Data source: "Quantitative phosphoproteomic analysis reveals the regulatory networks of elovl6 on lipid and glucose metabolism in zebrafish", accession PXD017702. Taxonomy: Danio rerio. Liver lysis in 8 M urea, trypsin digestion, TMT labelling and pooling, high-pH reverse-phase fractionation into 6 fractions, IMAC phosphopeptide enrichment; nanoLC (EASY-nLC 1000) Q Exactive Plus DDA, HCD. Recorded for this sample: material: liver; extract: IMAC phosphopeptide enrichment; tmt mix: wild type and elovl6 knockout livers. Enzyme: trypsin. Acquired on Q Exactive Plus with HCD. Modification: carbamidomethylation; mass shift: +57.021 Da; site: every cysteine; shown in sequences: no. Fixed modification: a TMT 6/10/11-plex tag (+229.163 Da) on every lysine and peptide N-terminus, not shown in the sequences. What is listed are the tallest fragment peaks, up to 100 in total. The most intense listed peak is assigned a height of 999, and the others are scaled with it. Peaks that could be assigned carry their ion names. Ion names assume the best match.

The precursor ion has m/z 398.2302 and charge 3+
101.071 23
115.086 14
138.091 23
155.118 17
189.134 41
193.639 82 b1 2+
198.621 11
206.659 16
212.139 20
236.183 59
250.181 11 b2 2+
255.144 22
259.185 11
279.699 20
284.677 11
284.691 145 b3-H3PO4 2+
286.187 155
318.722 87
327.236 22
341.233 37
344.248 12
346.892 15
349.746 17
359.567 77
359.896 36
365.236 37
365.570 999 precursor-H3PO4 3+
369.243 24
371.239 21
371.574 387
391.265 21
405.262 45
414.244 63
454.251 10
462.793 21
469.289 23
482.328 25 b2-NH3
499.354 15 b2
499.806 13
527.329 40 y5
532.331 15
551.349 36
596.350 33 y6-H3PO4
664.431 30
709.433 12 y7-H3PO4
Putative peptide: RLS(+79.97)APALR
Reliability: fairly high
Competing matches: -
Mass error: -0.4 ppm
Explained intensity: 48%
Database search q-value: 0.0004
From protein: Origin recognition complex subunit 2 (orc2, Q08BP8)
Location: 156-163
Organism: Danio rerio
Observed mass: 1191.669 Da
Residues the ladder does not order: A4-R8